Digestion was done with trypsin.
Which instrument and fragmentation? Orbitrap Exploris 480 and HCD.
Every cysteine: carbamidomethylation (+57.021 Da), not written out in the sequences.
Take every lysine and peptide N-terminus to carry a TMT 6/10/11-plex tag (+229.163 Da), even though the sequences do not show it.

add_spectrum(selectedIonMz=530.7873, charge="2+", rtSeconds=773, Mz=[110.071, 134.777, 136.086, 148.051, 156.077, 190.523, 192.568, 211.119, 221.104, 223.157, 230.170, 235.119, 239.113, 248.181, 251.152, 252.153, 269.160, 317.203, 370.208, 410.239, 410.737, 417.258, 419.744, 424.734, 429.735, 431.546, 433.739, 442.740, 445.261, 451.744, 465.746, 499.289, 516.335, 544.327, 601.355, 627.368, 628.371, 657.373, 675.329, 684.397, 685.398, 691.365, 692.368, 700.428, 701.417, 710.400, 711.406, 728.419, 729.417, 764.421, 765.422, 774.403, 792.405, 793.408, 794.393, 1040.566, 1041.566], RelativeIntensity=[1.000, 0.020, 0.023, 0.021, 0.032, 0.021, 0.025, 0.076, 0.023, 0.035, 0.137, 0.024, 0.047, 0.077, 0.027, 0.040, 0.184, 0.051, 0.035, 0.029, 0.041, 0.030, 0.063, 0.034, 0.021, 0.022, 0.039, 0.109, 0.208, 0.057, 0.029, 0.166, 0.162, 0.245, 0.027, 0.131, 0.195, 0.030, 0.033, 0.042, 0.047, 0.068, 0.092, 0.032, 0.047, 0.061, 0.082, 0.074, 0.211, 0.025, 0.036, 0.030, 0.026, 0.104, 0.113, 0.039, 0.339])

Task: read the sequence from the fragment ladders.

The precursor at m/z 530.7873, charge 2+, has a neutral mass of 1059.560 Da.

Start at 1.007 (a proton) and follow the b series from the N-terminus:
b1 317.203: +316.196 = S with the terminal +229.16
b2 445.261: +128.058 = Q
b3 544.327: +99.066 = V
b4 691.365: +147.038 = M(+15.99)
b5 792.405: +101.040 = T
Gap from the last b ion to MH+ - H2O: 250.15 = possibly H + L/I

So far the sequence reads SQVM(ox)T[250.15 Da], with masses in place of the unread parts.

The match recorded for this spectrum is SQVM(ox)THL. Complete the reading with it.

HL accounts for the 250.15 gap (calc. 250.143).
Its calculated mass is 1059.559 Da, and the precursor gives 1059.560.

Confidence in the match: almost certain, 98%
Identified fragments:
110.071 imm(H)
211.119 int(TH-CO)
221.104 int(TH-H2O)
230.170 intact tag
239.113 int(TH)
251.152 y2-H2O
269.160 y2
317.203 b1
370.208 y3
445.261 b2
516.335 a3
544.327 b3
627.368 b4-CH4SO
691.365 b4
764.421 a5
774.403 b5-H2O
792.405 b5